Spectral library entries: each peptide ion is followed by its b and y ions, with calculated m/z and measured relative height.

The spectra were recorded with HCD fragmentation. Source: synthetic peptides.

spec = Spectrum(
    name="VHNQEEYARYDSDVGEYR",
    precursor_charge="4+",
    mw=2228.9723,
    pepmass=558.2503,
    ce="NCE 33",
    peaks={
    175.119: (11.1, "y1"),
    237.135: (33.4, "b2"),
    262.627: (1.8, "y4++"),
    304.643: (1.7, "b5++"),
    312.161: (3.3, "y5++"),
    338.182: (41.5, "y2"),
    351.178: (10.1, "b3"),
    467.225: (10.8, "y3"),
    479.236: (6.7, "b4"),
    524.246: (100.0, "y4"),
    608.279: (10.0, "b5"),
    623.315: (14.3, "y5"),
    665.805: (6.6, "y11++"),
    703.310: (6.5, "b11++"),
    737.321: (7.2, "b6"),
    746.826: (3.5, "b12++"),
    747.336: (18.0, "y12++"),
    804.340: (41.6, "b13++"),
    811.858: (6.2, "y13++"),
    825.374: (1.6, "y7"),
    853.874: (1.3, "b14++")
}
)

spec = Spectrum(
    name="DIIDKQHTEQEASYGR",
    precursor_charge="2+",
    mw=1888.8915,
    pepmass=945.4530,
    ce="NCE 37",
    peaks={
    175.119: (27.8, "y1"),
    229.118: (100.0, "b2"),
    232.140: (20.6, "y2"),
    342.202: (16.2, "b3"),
    395.204: (15.7, "y3"),
    457.229: (11.0, "b4"),
    482.236: (28.7, "y4"),
    553.273: (54.2, "y5"),
    585.324: (2.0, "b5"),
    589.265: (16.6, "y10++"),
    653.295: (2.7, "y11++"),
    682.315: (22.6, "y6"),
    713.383: (23.2, "b6"),
    717.342: (10.5, "y12++"),
    774.856: (7.6, "y13++"),
    810.374: (40.7, "y7"),
    831.398: (5.6, "y14++"),
    850.442: (3.1, "b7"),
    887.940: (1.9, "y15++"),
    939.417: (46.4, "y8"),
    951.489: (2.2, "b8"),
    1040.464: (79.2, "y9"),
    1177.523: (77.4, "y10"),
    1305.582: (21.3, "y11"),
    1433.677: (4.0, "y12")
}
)

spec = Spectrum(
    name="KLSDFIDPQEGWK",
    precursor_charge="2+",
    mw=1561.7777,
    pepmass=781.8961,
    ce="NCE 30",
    peaks={
    147.113: (8.3, "y1"),
    242.186: (10.3, "b2"),
    329.218: (4.5, "b3"),
    333.192: (5.2, "y2"),
    390.214: (13.8, "y3"),
    444.245: (15.1, "b4"),
    519.256: (7.8, "y4"),
    587.293: (0.8, "b10++"),
    591.314: (5.9, "b5"),
    615.804: (0.5, "b11++"),
    647.315: (1.9, "y5"),
    704.398: (9.2, "b6"),
    708.843: (0.6, "b12++"),
    744.367: (100.0, "y6"),
    819.425: (44.4, "b7"),
    859.394: (23.0, "y7"),
    916.477: (0.7, "b8"),
    972.479: (13.8, "y8"),
    1044.536: (3.2, "b9"),
    1119.547: (16.2, "y9"),
    1173.579: (5.3, "b10"),
    1230.600: (7.4, "b11"),
    1234.574: (7.4, "y10"),
    1321.606: (31.8, "y11"),
    1416.679: (4.2, "b12"),
    1434.690: (10.4, "y12")
}
)